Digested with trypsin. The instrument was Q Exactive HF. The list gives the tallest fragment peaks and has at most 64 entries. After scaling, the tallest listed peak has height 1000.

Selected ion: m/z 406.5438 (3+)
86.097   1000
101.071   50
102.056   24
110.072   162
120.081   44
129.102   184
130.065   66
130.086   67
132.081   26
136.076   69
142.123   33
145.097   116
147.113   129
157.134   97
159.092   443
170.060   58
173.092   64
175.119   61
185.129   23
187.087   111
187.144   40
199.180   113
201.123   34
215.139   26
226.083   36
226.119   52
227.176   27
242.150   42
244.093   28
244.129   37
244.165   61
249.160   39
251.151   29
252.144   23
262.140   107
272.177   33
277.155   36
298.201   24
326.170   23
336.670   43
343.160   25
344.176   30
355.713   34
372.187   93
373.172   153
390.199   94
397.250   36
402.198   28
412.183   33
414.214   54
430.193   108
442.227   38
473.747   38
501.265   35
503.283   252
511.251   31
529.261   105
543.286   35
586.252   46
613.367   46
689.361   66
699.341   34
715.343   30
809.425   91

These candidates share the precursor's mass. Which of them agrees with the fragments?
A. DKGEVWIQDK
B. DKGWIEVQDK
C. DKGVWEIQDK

A fits best. b and y ions matched in the spectrum: 10 for A, 4 for B and 7 for C.

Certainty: 99%
Marked peaks: {"imm. L/I": 86.097, "imm. Q": 101.071, "imm. E": 102.056, "y_1-H2O": 129.102, "y_1-NH3": 130.086, "y_1": 147.113, "imm. W": 159.092, "y_3-NH3 2+": 187.087, "b_2-H2O": 226.119, "internal IQ": 242.150, "internal QD": 244.093, "b_2": 244.129, "y_4 2+": 252.144, "y_2": 262.140, "y_5-NH3 2+": 336.670, "y_3-H2O": 372.187, "y_3-NH3": 373.172, "y_3": 390.199, "a_4": 402.198, "b_4-H2O": 412.183, "b_4": 430.193, "a_5": 501.265, "y_4": 503.283, "b_5-H2O": 511.251, "b_5": 529.261, "y_9-NH3 2+": 543.286, "y_5": 689.361, "b_6": 715.343}